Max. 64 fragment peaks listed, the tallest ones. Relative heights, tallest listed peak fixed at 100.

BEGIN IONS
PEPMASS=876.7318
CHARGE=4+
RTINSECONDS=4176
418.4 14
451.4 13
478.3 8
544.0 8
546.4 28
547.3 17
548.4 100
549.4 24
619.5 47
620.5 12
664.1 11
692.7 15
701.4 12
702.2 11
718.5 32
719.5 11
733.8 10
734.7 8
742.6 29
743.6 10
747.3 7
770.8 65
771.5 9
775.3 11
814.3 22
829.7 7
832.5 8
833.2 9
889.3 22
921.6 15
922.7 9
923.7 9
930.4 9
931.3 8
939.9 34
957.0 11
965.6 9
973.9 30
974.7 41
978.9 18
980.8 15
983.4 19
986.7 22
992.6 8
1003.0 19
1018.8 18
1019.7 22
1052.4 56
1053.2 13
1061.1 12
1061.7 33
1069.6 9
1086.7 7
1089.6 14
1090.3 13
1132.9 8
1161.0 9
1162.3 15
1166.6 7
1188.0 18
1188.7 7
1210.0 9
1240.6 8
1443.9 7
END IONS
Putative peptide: [iTRAQ8plex]-LGAPVSSGLSDLFDLTSGVGTLSGSYVAPK[iTRAQ8plex]
Certainty: 99%
Monoisotopic mass: 3502.9020 Da; Mass error: -1.1 ppm; Backbone bonds with an ion: 16 of 29; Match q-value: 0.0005; Protein match: AP-1 complex subunit beta-1 (Ap1b1, P52303); Protein positions: 694-723; Precursor neutral mass: 3502.898 Da; Order taken from the database: G2-A3, P4-S6, S7-L9, D11-L12, F13-L15, G18-V19, T21-S23, G24-Y26
Identified fragments: 418.4 = b1 | 451.4 = y1 | 546.4 = b3 | 548.4 = y2 | 549.4 = y2 isotope | 619.5 = y3 | 620.5 = y3 isotope | 664.1 = y10++ | 718.5 = y4 | 719.5 = y4 isotope | 770.8 = y13++ | 829.7 = b6 | 889.3 = b15++ | 939.9 = b16++ | 983.4 = b17++ | 1052.4 = y18++ | 1061.1 = b19++ | 1086.7 = b9 | 1089.6 = b20++ | 1166.6 = y20++ | 1210.0 = y21++ | 1240.6 = b23++

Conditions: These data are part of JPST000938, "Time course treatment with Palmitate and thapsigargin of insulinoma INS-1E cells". The sample originates from Rattus rattus. Enzymatic digestion was performed using trypsin. Spectra from LTQ Orbitrap Velos, fragmentation method CID. MS2 resolution: low (0.5 m/z tolerance).